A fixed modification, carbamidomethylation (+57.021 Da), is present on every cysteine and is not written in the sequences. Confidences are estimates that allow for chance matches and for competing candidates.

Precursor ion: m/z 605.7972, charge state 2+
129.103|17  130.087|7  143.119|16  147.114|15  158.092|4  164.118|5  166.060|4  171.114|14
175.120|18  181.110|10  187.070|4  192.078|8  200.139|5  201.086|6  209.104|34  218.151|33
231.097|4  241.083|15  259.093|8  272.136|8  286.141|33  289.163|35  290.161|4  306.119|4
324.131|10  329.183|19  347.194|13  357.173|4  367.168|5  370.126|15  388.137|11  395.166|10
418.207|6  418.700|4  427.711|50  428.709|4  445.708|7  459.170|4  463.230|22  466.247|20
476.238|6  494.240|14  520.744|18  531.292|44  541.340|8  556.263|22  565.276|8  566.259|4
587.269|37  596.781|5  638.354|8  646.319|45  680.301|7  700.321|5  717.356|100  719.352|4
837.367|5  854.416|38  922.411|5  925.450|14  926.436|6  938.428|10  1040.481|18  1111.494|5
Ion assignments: y1 +R (175.120); y2 +N (289.163); y3 +E (418.207); y4 +L (531.292); y5 +D (646.319); y6 +A (717.356); y7 +H (854.416); y7^2 (427.711); y8 +A (925.450); y8^2 (463.230); y9 +D (1040.481); y9^2 (520.744); y10^2 +A (556.263); b2 +VA (171.114); b3 +D (286.141); b5 +AH (494.240); b6 +A (565.276); b7 +D (680.301); y1-NH3 (158.092); y2-NH3 (272.136); a2 (143.119); internal AH-CO (181.110); internal AH (209.104); internal DAH (324.131); internal ADAH (395.166)
Candidates:
1) VADAHADLENR [99%]
Chemical formula: C49H79N17O19 | Precursor mass error: +5.0 ppm | Explained intensity: 63% | Cleavages seen: 10 of 10 | Residues whose order the peaks leave open: none

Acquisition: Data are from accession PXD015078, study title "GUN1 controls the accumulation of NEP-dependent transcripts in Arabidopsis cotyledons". organism=Arabidopsis thaliana. The sample: strain: Col-0; genotype: wild type; material: seedlings (cotyledons); treatment: lincomycin; time: 6 days after sowing; extract: soluble protein fraction. The protease used was trypsin. The data come from Q Exactive.